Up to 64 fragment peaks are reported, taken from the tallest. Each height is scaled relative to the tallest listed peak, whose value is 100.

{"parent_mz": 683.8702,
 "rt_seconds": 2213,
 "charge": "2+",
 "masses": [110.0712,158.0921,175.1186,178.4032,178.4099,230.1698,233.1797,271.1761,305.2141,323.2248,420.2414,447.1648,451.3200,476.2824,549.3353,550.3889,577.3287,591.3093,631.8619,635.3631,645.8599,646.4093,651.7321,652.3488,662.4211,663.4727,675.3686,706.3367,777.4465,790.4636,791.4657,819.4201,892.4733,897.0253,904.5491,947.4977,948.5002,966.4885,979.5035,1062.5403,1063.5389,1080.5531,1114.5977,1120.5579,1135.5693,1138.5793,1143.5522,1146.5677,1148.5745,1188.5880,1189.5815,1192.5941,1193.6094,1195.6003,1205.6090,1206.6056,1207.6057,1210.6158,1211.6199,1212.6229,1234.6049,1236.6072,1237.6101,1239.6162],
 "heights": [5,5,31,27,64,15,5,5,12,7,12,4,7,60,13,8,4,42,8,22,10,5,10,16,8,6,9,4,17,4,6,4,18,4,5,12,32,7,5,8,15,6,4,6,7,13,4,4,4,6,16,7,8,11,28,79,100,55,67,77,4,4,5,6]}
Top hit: [TMTpro]-DILSGLC[Carbamidomethyl]ER - 0.90
PTMs: a TMTpro tag on the N-terminus and carbamidomethylation on C7 | Molecular formula: C51[13C]7H100N14[15N]2O19S | Calculated mass: 1365.7247 Da | Backbone bonds with an ion: 4 of 8 | Order not fixed by the main ion series: S4-G5, L6-E8
Ion assignments:
158.0921	y1-17
175.1186	y1
305.2141	tag ion
420.2414	b1
447.1648	y3-17
646.4093	b3
790.4636	b5
947.4977	y8

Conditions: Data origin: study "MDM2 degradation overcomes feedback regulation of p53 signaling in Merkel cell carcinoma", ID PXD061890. Sample from Homo sapiens. The enzyme used for digestion was trypsin. Acquisition: HCD on Orbitrap Fusion Lumos.